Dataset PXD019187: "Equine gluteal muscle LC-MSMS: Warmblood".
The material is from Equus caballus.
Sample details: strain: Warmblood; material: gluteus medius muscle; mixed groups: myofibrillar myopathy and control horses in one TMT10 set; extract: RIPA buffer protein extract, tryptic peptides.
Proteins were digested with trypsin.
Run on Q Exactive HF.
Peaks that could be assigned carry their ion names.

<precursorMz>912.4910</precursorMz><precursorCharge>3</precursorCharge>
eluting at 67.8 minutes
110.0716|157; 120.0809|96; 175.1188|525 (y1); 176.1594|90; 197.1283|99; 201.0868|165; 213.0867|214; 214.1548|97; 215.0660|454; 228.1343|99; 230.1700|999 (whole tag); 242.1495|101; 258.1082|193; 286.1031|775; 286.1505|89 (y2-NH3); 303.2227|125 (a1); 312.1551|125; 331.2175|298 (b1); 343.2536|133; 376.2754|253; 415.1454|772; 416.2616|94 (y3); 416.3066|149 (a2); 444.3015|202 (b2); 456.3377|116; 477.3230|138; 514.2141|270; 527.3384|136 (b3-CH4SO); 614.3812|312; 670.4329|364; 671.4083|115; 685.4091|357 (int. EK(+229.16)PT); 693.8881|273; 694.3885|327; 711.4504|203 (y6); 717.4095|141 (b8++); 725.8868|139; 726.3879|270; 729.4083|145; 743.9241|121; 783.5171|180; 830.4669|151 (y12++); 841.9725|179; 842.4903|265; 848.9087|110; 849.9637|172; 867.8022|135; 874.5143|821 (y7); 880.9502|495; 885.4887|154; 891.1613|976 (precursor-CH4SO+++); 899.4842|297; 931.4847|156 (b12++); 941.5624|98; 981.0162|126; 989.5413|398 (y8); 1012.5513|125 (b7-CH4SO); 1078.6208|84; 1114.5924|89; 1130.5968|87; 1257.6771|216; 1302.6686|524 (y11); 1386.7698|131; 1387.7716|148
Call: (+229.16)-TLM(+15.99)LNEEK(+229.16)PTDDYPVVLQR (confidence 0.99)
Modified residues: a TMT 6/10/11-plex tag on the N-terminus, oxidation on M3 and a TMT 6/10/11-plex tag on K8
Calculated monoisotopic mass: 2734.4617 Da
Precursor error: -3.9 ppm
Matched intensity: 41%
Bonds covered: 9 of 18
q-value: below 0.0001
Organism: Equus caballus
Order taken from the database: M3-E7, P9-D11, P14-V16, L17-Q18